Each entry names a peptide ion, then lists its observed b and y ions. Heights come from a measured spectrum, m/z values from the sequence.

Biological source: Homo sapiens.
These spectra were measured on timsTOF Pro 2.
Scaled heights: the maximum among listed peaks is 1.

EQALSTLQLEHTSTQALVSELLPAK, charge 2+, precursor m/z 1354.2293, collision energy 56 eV
315.203|0.34 = y3 / 428.287|0.94 = y4 / 442.230|1.00 = b4 / 541.371|0.40 = y5 / 630.309|0.30 = b6 /
743.393|0.45 = b7 / 757.445|0.27 = y7 / 871.452|0.34 = b8 / 984.536|0.49 = b9 / 1040.635|0.36 = y10 /
1356.773|0.38 = y13

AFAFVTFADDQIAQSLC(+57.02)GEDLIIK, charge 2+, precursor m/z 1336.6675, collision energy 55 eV
373.281|0.60 = y3 / 486.365|0.78 = y4 / 536.287|0.59 = b5 / 601.392|0.77 = y5 / 637.334|1.00 = b6 /
784.403|0.09 = b7 / 787.456|0.60 = y7 / 855.440|0.50 = b8 / 947.487|0.56 = y8 / 970.467|0.49 = b9 /
1060.571|0.82 = y9 / 1085.494|0.09 = b10 / 1147.603|0.50 = y10 / 1213.552|0.65 = b11 / 1275.661|0.31 = y11 /
1346.698|0.55 = y12 / 1397.674|0.49 = b13 / 1459.782|0.42 = y13

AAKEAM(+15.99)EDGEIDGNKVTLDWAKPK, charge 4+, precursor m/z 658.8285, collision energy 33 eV
471.256|0.26 = b5 / 524.716|0.49 = b10^2 / 618.292|0.40 = b6 / 629.377|0.29 = y5 / 638.772|1.00 = b12^2 /
678.885|0.56 = y12^2 / 736.399|0.55 = y13^2 / 744.404|0.53 = y6 / 747.334|0.28 = b7 / 792.941|0.62 = y14^2 /
857.462|0.33 = y15^2 / 862.361|0.30 = b8 / 885.973|0.71 = y16^2 / 888.409|0.84 = b17^2 / 919.383|0.47 = b9 /
958.536|0.28 = y8 / 1048.425|0.33 = b10

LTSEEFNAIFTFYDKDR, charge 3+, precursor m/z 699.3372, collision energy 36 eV
290.146|0.41 = y2 / 302.171|0.21 = b3 / 348.669|0.62 = y5^2 / 418.241|0.47 = y3 / 422.203|0.48 = y6^2 /
431.214|0.29 = b4 / 472.727|0.48 = y7^2 / 533.268|0.43 = y4 / 546.261|0.47 = y8^2 / 560.256|0.16 = b5 /
602.803|0.33 = y9^2 / 638.322|0.35 = y10^2 / 695.344|0.71 = y11^2 / 696.331|0.40 = y5 / 707.325|0.37 = b6 /
768.878|0.34 = y12^2 / 821.368|0.39 = b7 / 833.399|0.57 = y13^2 / 843.400|0.97 = y6 / 892.405|0.39 = b8 /
897.920|0.22 = y14^2 / 903.933|0.47 = b15^2 / 941.436|0.60 = y15^2 / 944.447|1.00 = y7 / 961.446|0.40 = b16^2 /
991.960|0.52 = y16^2 / 1005.489|0.16 = b9 / 1091.516|0.99 = y8 / 1152.557|0.28 = b10 / 1204.600|0.17 = y9 /
1275.637|0.18 = y10 / 1389.680|0.19 = y11

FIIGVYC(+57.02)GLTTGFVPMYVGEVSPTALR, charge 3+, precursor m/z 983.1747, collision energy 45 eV
374.244|0.78 = b3 / 431.265|0.85 = b4 / 530.334|0.53 = b5 / 557.341|0.56 = y5 / 644.373|1.00 = y6 /
710.369|0.80 = y13^2 / 743.441|0.68 = y7 / 759.903|0.85 = y14^2 / 872.484|0.37 = y8 / 910.449|0.26 = b8 /
929.505|0.87 = y9 / 1023.533|0.39 = b9 / 1028.573|0.33 = y10 / 1124.581|0.55 = b10 / 1191.637|0.49 = y11 /
1225.629|0.63 = b11 / 1282.650|0.67 = b12 / 1322.677|0.45 = y12 / 1419.730|0.24 = y13 / 1528.787|0.55 = b14

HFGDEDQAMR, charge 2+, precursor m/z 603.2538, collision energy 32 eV
342.156|1.00 = b3 / 505.255|0.80 = y4 / 701.253|0.30 = b6 / 749.325|0.43 = y6 / 921.373|0.65 = y8 /
1031.389|0.56 = b9 / 1068.442|0.35 = y9

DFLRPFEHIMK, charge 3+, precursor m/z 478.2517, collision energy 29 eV
263.103|0.16 = b2 / 278.153|0.12 = y2 / 315.174|0.19 = b5^2 / 376.187|0.18 = b3 / 391.237|0.47 = y3 /
451.234|0.30 = y7^2 / 521.759|0.21 = b8^2 / 528.296|0.17 = y4 / 529.284|0.62 = y8^2 / 532.288|0.43 = b4 /
578.301|0.14 = b9^2 / 585.826|1.00 = y9^2 / 657.339|0.44 = y5 / 659.360|0.42 = y10^2 / 776.409|0.19 = b6 /
804.407|0.11 = y6 / 901.460|0.14 = y7 / 905.452|0.60 = b7 / 1042.510|0.19 = b8

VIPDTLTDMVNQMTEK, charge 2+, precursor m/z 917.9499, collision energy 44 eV
377.203|0.62 = y3 / 508.244|0.79 = y4 / 526.287|0.45 = b5 / 636.302|0.17 = y5 / 639.371|0.50 = b6 /
740.419|0.19 = b7 / 750.345|0.50 = y6 / 849.413|0.57 = y7 / 855.446|0.36 = b8 / 980.454|0.88 = y8 /
1085.555|0.07 = b10 / 1095.481|0.62 = y9 / 1196.529|1.00 = y10 / 1309.613|0.49 = y11 / 1327.656|0.58 = b12 /
1410.660|0.34 = y12 / 1525.687|0.46 = y13 / 1622.740|0.68 = y14

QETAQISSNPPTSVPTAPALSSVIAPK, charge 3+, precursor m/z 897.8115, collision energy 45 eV
428.287|0.35 = y4 / 558.252|0.58 = b5 / 626.369|1.00 = y13^2 / 671.336|0.42 = b6 / 758.368|0.56 = b7 /
866.996|0.56 = y18^2 / 959.443|0.45 = b9 / 982.593|0.61 = y10 / 1154.678|0.35 = y12 / 1251.731|0.32 = y13

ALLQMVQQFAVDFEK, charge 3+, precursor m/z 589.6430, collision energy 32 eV
423.224|0.38 = y3 / 426.271|0.28 = b4 / 538.251|1.00 = y4 / 557.312|0.39 = b5 / 637.319|0.50 = y5 /
656.380|0.43 = b6 / 671.329|0.05 = y11^2 / 708.356|0.48 = y6 / 784.439|0.34 = b7 / 855.425|0.86 = y7 /
912.497|0.31 = b8 / 983.483|0.26 = y8 / 1059.566|0.33 = b9 / 1210.610|0.28 = y10

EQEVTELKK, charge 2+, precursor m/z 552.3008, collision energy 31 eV
388.292|0.80 = y3 / 517.334|0.80 = y4 / 618.382|1.00 = y5 / 717.451|0.54 = y6 / 846.493|0.74 = y7 /
957.489|0.81 = b8

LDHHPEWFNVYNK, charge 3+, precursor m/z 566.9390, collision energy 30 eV
365.169|0.50 = b6^2 / 366.177|0.58 = b3 / 424.219|0.28 = y3 / 458.209|0.96 = b7^2 / 503.236|0.36 = b4 /
523.287|0.51 = y4 / 531.743|0.78 = b8^2 / 588.765|0.60 = b9^2 / 598.790|1.00 = y9^2 / 637.330|0.54 = y5 /
667.320|0.41 = y10^2 / 719.831|0.46 = b11^2 / 729.331|0.82 = b6 / 735.849|0.38 = y11^2 / 784.399|0.36 = y6 /
793.363|0.35 = y12^2 / 915.411|0.30 = b7 / 970.478|0.15 = y7 / 1062.479|0.30 = b8 / 1099.521|0.19 = y8 /
1176.522|0.20 = b9 / 1196.573|0.24 = y9 / 1275.591|0.26 = b10